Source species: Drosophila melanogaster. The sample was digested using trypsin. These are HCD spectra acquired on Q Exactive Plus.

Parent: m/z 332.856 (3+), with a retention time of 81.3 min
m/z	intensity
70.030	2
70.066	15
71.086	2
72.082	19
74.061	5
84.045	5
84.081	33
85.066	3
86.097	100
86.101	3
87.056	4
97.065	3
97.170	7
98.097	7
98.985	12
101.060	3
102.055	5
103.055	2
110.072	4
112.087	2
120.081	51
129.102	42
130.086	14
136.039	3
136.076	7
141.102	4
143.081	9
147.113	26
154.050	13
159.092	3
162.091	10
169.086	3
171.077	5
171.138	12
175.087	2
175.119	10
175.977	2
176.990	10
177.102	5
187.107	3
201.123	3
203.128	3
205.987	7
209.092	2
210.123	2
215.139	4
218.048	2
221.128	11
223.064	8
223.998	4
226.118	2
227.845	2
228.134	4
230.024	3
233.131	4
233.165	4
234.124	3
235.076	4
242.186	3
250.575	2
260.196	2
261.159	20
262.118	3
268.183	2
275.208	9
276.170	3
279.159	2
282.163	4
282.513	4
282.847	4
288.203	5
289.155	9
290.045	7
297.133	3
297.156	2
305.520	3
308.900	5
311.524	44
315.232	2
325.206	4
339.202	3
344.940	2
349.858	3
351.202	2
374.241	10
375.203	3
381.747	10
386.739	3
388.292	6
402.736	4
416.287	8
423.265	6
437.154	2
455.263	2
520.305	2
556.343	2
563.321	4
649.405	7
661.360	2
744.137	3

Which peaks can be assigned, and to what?
147.11 → y1 +K
74.06 → y1^2
275.21 → y2 +K
388.29 → y3 +L
268.18 → y4^2 +F
649.41 → y5 +N
325.21 → y5^2
381.75 → y6^2 +L
455.26 → y7^2 +M(ox)
235.08 → b2 +SM(ox)
129.10 → y1-H2O
130.09 → y1-NH3
423.27 → y7-CH4SO^2
171.08 → b2-CH4SO
311.52 → prec-CH4SO^3
375.20 → int LNF
84.08 → imm(K-NH3)
86.10 → imm(L/I)
87.06 → imm(N)
120.08 → imm(F)

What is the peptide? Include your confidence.
  SM(ox)LNFLKK - confident, 99%

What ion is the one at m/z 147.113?
The signal at m/z 147.113 corresponds to y1, namely the last residue (K), charge 1+.